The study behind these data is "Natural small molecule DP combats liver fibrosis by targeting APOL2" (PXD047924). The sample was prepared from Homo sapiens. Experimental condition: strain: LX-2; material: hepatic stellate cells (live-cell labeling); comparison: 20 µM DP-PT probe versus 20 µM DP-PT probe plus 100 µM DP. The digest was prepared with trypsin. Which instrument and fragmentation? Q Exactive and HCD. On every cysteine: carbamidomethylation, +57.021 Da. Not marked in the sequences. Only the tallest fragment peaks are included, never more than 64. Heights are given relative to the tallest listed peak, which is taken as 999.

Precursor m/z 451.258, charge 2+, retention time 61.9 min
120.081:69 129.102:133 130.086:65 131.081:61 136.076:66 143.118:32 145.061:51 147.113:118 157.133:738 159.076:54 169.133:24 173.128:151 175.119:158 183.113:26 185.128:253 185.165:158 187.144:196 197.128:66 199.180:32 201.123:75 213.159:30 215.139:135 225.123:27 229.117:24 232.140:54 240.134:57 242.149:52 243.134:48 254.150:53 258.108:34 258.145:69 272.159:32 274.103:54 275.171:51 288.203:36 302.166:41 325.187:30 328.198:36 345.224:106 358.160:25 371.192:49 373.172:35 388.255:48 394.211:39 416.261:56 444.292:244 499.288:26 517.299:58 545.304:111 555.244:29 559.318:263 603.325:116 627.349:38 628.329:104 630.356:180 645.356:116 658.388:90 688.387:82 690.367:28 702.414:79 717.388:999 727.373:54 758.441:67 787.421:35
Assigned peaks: 175.119 [y1], 288.203 [y2], 416.261 [y3], 630.356 [y5], 717.388 [y6], 185.128 [b2], 272.159 [b3], 254.150 [b3-H2O], 157.133 [a2], 274.103 [int. ASD], 373.172 [int. ASDV]
Assignment: IASDVQIR
Probability: 90%
Chemical formula: C38H68N12O13
Monoisotopic mass: 900.5029 Da
Backbone bonds with an ion: 5 of 7
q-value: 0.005
Protein match: Isoform 2 of Transmembrane emp24 domain-containing protein 5 (TMED5, Q9Y3A6-2)
Residues: 163-170
Measured neutral mass: 900.501 Da
Residues whose order the peaks leave open: I1-A2, D4-V5